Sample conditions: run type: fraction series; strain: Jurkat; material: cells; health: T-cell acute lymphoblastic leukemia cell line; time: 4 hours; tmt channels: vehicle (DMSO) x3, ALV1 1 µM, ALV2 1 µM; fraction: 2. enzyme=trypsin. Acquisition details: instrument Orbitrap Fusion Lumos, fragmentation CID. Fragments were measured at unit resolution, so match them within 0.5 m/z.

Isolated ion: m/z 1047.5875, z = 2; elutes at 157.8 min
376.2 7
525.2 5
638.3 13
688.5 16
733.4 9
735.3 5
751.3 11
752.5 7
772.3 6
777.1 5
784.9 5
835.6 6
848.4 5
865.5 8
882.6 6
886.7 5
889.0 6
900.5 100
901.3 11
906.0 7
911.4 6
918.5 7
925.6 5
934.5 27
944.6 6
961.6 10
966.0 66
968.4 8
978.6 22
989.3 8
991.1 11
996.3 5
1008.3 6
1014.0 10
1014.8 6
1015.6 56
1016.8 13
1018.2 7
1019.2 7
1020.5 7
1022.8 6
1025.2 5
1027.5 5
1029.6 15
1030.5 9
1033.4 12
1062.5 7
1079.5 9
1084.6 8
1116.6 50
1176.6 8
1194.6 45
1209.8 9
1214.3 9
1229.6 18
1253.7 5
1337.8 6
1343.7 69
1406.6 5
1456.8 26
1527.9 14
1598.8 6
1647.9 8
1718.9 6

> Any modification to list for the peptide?
Reportable modification: yes; a TMT 6/10/11-plex tag on K19.

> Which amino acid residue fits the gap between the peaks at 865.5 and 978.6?
Subtraction gives 113.1, which matches the residue mass of leucine or isoleucine (L/I) (113.1).

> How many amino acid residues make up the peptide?
Length: 19 residues.

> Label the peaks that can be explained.
376.2 y(1) +K(+229.16)
688.5 y(5)
900.5 y(7) +PD
1015.6 y(8) +D
1116.6 y(9) +T
1229.6 y(10) +L
1343.7 y(11) +N
1456.8 y(12) +I
1527.9 y(13) +A
1598.8 y(14) +A
906.0 y(16)^2 +PD
934.5 y(17)^2 +G
991.1 y(18)^2 +L
638.3 b(7)
751.3 b(8) +I
865.5 b(9) +N
978.6 b(10) +L
1079.5 b(11) +T
1194.6 b(12) +D
1647.9 b(17)
1718.9 b(18) +A
882.6 y(7)-18
925.6 y(17)-18^2
733.4 b(8)-18
848.4 b(9)-17
961.6 b(10)-17
1062.5 b(11)-17
1176.6 b(12)-18
901.3 y(7) M+1

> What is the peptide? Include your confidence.
1) LLGPDAAINLTDPDGALAK(+229.16) 0.99

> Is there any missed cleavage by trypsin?
No, none.

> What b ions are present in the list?
b7, b8, b9, b10, b11, b12, b17 and b18.

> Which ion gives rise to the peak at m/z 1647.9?
m/z 1647.9 corresponds to b(17), i.e. the first 17 residues (LLGPDAAINLTDPDGAL), charge 1+.